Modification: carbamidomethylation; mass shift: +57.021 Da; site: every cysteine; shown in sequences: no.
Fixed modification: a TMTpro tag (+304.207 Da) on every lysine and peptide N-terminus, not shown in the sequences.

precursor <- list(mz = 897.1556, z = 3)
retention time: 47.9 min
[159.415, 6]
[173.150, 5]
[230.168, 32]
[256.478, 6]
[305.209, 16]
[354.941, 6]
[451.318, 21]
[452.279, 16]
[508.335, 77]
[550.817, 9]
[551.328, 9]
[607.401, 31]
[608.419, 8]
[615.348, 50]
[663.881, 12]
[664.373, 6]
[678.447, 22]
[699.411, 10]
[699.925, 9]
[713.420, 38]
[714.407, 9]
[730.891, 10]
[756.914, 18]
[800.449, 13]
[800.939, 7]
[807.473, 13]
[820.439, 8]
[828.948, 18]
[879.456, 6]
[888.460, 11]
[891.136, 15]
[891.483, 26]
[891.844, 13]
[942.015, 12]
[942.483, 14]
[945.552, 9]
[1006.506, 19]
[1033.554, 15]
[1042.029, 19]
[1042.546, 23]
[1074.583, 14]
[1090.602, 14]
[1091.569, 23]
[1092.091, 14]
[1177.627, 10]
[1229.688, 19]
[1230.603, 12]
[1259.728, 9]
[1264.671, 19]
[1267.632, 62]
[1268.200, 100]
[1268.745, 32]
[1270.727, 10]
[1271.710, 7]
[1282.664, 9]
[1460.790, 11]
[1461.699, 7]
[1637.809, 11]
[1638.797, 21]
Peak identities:
mz,ion
508.335,y2
615.348,b5++
713.420,b7++
607.401,y3
891.483,precursor-NH3+++
1091.569,b15++
678.447,y4
451.318,y1
1229.688,b5
1006.506,b13++
1264.671,y10
1042.029,b14++
756.914,b8++
828.948,b10++
452.279,b1
1090.602,y8
807.473,y5
800.449,b9++
942.015,b12++
663.881,b6++
1460.790,y12
1177.627,y9
730.891,y12++
820.439,b10-NH3++
Leading candidate: FSKEEPVSSGPEEAVGK
Match confidence: confident
Modified residues: only the fixed ones
Elemental formula: C101[13C]21H196N22[15N]6O38
Monoisotopic mass: 2688.4792 Da
Matched intensity: 49%
Bond coverage: 12 of 16
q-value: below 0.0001
From protein: Nucleolar protein 56 (NOP56, O00567)
Residues: 562-578
Precursor neutral mass: 2688.445 Da
Residues the ladder does not order: S2-E5, P11-E12

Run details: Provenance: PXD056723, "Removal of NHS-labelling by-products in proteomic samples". Species in the dataset: Homo sapiens and Bos taurus. Experimental condition: strain: Expi293; material: cell line tryptic peptides; treatment: Tris quench. The sample was digested using trypsin. Instrument: Orbitrap Ascend, HCD.